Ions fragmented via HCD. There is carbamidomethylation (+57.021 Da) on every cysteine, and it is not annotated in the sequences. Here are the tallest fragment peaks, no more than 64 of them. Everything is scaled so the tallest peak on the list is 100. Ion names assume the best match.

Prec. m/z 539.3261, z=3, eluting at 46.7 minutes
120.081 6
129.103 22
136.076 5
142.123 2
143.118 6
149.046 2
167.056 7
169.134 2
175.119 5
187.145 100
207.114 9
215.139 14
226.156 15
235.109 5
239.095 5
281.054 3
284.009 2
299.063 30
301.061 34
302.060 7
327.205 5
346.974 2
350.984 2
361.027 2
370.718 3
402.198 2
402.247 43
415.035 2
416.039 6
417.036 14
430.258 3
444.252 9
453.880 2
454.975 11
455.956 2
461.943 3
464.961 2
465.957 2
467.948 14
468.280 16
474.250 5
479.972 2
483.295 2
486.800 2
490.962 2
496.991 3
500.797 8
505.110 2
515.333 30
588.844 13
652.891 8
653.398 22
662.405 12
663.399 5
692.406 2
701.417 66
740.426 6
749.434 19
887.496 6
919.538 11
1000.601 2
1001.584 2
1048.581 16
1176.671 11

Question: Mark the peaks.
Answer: 175.119: y1; 402.247: y4; 515.333: y5; 662.405: y6; 749.434: y7; 919.538: y9; 1048.581: y10; 1176.671: y11; 588.844: y11++; 652.891: y12++; 701.417: y13++; 467.948: y13+++; 215.139: b2; 692.406: y13-H2O++; 187.145: a2; 207.114: internal SF-CO; 226.156: internal PK; 235.109: internal SF; 483.295: internal PKKE; 653.398: internal PKKEGL; 120.081: immonium F; 468.280: y13+++ iso1

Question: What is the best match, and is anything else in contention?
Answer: TLPKKEGLSFLGGLR
Confidence in the match: very strong, 99%
Not ruled out: -